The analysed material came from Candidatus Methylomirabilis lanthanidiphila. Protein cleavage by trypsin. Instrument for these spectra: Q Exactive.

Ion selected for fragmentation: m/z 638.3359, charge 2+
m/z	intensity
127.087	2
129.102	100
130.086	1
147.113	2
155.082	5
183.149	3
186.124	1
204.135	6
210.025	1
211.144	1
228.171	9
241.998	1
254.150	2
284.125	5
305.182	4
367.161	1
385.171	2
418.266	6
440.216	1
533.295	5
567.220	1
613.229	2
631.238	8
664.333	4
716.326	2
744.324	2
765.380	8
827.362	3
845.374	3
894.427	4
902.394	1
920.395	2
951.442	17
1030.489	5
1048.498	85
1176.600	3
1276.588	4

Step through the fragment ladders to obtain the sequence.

For precursor m/z 638.3359 and charge 2+: neutral mass 1274.657 Da.

y ladder from the C-terminus, baseline water + proton = 19.018:
y1 147.113: +128.095 = K
y2 204.135: +57.022 = G
y3 305.182: +101.047 = T
y4 418.266: +113.084 = L/I
y5 533.295: +115.029 = D
y6 664.333: +131.038 = M
y7 765.380: +101.047 = T
y8 894.427: +129.047 = E
y9 951.442: +57.015 = G
y10 1048.498: +97.056 = P
y11 1176.600: +128.102 = K
MH+ minus the last y ion: 99.06 = V

With a calculated mass of 1274.654 Da, VKPGETMDLTGK is the matched peptide. The masses do not tell L from I, so that choice is not read from the ladders.

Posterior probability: 0.99
Fragment ions: internal PG-CO = 127.087; y1-H2O = 129.102; y1-NH3 = 130.086; y1 = 147.113; internal PG = 155.082; y2-H2O = 186.124; y2 = 204.135; b2-NH3 = 211.144; b2 = 228.171; internal PGE = 284.125; y3 = 305.182; internal PGET = 385.171; y4 = 418.266; y5 = 533.295; internal PGETMD = 631.238; y6 = 664.333; y7 = 765.380; y8 = 894.427; y9 = 951.442; y10-H2O = 1030.489; y10 = 1048.498; y11 = 1176.600